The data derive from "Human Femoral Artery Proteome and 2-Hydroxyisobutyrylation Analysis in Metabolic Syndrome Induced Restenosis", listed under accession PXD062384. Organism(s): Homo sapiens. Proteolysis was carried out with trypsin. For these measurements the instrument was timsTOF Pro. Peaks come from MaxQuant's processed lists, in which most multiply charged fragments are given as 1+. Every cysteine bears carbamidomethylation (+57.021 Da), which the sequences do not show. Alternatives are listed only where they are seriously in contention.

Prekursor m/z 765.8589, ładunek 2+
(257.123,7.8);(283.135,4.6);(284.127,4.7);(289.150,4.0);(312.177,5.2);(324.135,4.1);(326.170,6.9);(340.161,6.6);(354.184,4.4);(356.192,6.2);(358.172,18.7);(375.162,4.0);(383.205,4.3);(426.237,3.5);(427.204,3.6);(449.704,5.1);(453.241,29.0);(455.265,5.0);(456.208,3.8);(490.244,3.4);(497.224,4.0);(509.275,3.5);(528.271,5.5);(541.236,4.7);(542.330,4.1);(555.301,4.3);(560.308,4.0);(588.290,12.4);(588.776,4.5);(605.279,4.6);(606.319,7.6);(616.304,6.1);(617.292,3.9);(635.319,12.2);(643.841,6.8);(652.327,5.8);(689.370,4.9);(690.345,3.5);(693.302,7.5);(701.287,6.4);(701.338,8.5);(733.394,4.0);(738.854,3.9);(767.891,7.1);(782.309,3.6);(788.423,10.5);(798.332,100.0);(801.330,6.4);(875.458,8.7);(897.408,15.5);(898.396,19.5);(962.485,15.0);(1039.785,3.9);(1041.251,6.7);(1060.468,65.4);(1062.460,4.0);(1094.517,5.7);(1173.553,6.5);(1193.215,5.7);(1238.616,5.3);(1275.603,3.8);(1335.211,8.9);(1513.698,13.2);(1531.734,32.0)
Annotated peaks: 312.18 -> y2 +HR; 427.20 -> y3 +D; 701.29 -> y5 +NC; 798.33 -> y6 +P; 897.41 -> y7 +V; 1060.47 -> y8 +Y; 1173.55 -> y9 +L; 257.12 -> b3 +GAQ; 358.17 -> b4 +T; 733.39 -> b7 +LYV; 340.16 -> b4-H2O; 453.24 -> b5-H2O; 616.30 -> b6-H2O; 617.29 -> b6-NH3
Candidate: GAQTLYVPNCDHR 0.99
Theoretical neutral mass: 1529.7045 Da | Precursor error: -0.8 ppm | Intensity explained: 45% | Bonds covered: 8 of 12 | Measured neutral mass: 1529.703 Da